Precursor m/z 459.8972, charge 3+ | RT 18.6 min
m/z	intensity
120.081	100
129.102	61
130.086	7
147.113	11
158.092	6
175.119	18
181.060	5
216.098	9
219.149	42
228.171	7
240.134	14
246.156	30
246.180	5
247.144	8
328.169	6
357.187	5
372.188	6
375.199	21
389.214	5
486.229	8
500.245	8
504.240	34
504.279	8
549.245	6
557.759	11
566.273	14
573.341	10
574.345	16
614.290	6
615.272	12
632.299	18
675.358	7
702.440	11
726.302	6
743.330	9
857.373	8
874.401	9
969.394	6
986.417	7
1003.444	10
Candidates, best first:
* FVKENQQEEAR (prob. 99%)
Mods: none; Formula: C58H92N18O21; Theoretical neutral mass: 1376.6684 Da; Intensity explained: 68%; Source protein: 4-aminobutyrate aminotransferase, mitochondrial (ABAT, P80404); Position in protein: 258-268; Protein's organism: Homo sapiens; Observed mass: 1376.670 Da
Fragment matches: 175.119: y1 | 246.156: y2 | 375.199: y3 | 504.240: y4 | 632.299: y5 | 874.401: y7 | 1003.444: y8 | 566.273: y9^2 | 247.144: b2 | 504.279: b4 | 158.092: y1-NH3 | 357.187: y3-H2O | 486.229: y4-H2O | 614.290: y5-H2O | 615.272: y5-NH3 | 743.330: y6-NH3 | 857.373: y7-NH3 | 986.417: y8-NH3 | 557.759: b9-H2O^2 | 219.149: a2 | 228.171: int VK | 372.188: int KEN | 500.245: int KENQ | 120.081: imm F

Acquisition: The analysed material came from Homo sapiens. Note that fragmentation was by HCD.